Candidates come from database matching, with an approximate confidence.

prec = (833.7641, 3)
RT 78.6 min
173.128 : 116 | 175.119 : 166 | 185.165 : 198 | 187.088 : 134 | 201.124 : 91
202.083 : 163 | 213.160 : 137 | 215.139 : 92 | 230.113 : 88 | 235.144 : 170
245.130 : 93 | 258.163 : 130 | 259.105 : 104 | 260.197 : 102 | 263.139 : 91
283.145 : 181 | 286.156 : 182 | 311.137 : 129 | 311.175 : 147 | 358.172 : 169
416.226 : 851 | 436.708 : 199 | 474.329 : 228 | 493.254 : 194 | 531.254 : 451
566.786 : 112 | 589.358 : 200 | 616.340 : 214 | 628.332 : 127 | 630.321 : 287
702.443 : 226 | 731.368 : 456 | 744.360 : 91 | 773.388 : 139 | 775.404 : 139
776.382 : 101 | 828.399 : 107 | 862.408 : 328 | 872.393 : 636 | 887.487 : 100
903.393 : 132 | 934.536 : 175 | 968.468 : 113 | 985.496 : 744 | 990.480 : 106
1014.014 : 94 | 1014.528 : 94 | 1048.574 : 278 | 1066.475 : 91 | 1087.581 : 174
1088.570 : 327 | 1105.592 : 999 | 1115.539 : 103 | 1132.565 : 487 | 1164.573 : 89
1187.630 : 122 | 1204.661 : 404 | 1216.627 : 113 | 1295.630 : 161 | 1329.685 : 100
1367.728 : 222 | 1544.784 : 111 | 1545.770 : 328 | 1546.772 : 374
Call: NSGVKEEQIFYVGNTMIDTLLK
Probability correct: 0.99
Could also be: none
PTMs: none
Elemental formula: C111H179N27O36S
Calculated mass: 2498.2727 Da
Precursor error: -0.9 ppm
Explained intensity: 47%
Backbone bonds with an ion: 15 of 21
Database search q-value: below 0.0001
Assigned peaks:
173.128 : 116 = none | 175.119 : 166 = none | 185.165 : 198 = none | 187.088 : 134 = none | 201.124 : 91 = none
202.083 : 163 = b2 | 213.160 : 137 = none | 215.139 : 92 = internal TL | 230.113 : 88 = none | 235.144 : 170 = internal YV-CO
245.130 : 93 = internal MI | 258.163 : 130 = none | 259.105 : 104 = b3 | 260.197 : 102 = y2 | 263.139 : 91 = internal YV
283.145 : 181 = none | 286.156 : 182 = none | 311.137 : 129 = none | 311.175 : 147 = none | 358.172 : 169 = b4
416.226 : 851 = none | 436.708 : 199 = b8^2 | 474.329 : 228 = y4 | 493.254 : 194 = b9^2 | 531.254 : 451 = none
566.786 : 112 = b10^2 | 589.358 : 200 = y5 | 616.340 : 214 = none | 628.332 : 127 = none | 630.321 : 287 = none
702.443 : 226 = y6 | 731.368 : 456 = none | 744.360 : 91 = b7 | 773.388 : 139 = none | 775.404 : 139 = none
776.382 : 101 = none | 828.399 : 107 = none | 862.408 : 328 = none | 872.393 : 636 = none | 887.487 : 100 = none
903.393 : 132 = none | 934.536 : 175 = y8 | 968.468 : 113 = b9-NH3 | 985.496 : 744 = b9 | 990.480 : 106 = none
1014.014 : 94 = none | 1014.528 : 94 = none | 1048.574 : 278 = y9 | 1066.475 : 91 = none | 1087.581 : 174 = y10-H2O
1088.570 : 327 = y10-NH3 | 1105.592 : 999 = y10 | 1115.539 : 103 = b10-NH3 | 1132.565 : 487 = b10 | 1164.573 : 89 = none
1187.630 : 122 = y11-NH3 | 1204.661 : 404 = y11 | 1216.627 : 113 = none | 1295.630 : 161 = b11 | 1329.685 : 100 = none
1367.728 : 222 = y12 | 1544.784 : 111 = none | 1545.770 : 328 = none | 1546.772 : 374 = none

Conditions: Organism(s): Maribacter sp. MAR_2009_72. Experimental condition: strain: MAR_2009_72 (DSM 29384); material: cells; medium: HaHa_100V with 0.3 g/L casamino acids; treatment: galactose; dose: 2 g/L; time: harvest at OD600 0.25. The proteins underwent trypsin digestion. Data were collected with HCD fragmentation on Q Exactive HF.